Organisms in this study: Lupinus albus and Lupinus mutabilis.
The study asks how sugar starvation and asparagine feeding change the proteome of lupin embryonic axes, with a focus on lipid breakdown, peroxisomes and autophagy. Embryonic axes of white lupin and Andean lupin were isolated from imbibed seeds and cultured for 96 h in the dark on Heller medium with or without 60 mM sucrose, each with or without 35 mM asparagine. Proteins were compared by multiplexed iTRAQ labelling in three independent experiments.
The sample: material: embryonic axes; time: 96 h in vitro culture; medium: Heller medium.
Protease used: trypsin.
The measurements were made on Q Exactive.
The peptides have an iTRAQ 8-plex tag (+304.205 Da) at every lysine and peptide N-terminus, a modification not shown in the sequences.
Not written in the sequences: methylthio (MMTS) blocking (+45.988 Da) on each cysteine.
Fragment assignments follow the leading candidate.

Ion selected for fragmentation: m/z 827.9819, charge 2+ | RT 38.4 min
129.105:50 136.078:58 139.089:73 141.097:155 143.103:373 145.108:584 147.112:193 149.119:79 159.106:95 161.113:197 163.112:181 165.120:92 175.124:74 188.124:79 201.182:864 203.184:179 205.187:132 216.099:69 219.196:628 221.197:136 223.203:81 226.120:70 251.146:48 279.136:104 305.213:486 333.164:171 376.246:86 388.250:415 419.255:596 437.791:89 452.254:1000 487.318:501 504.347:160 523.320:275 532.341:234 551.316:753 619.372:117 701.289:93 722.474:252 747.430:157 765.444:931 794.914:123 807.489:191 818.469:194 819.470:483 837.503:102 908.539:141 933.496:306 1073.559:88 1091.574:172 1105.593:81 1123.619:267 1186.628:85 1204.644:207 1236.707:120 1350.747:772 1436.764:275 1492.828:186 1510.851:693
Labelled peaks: 305.213: cleaved tag, 419.255: b1, 504.347: a2, 532.341: b2, 619.372: b3, 722.474: y4, 747.430: b4, 818.469: b5, 819.470: precursor-NH3 2+, 837.503: y5, 908.539: y6, 933.496: b6, 1073.559: b8-H2O, 1091.574: b8, 1123.619: y8, 1186.628: b9-H2O, 1204.644: b9, 1236.707: y9
Peptide: NISQADASIK
Confidence in the match: very strong
Elemental formula: C57[13C]14H123N19[15N]2O23; Calculated mass: 1653.9511 Da; Intensity explained: 27%; Cleavages seen: 8 of 9; Precursor neutral mass: 1653.949 Da; Residues whose order the peaks leave open: A7-S8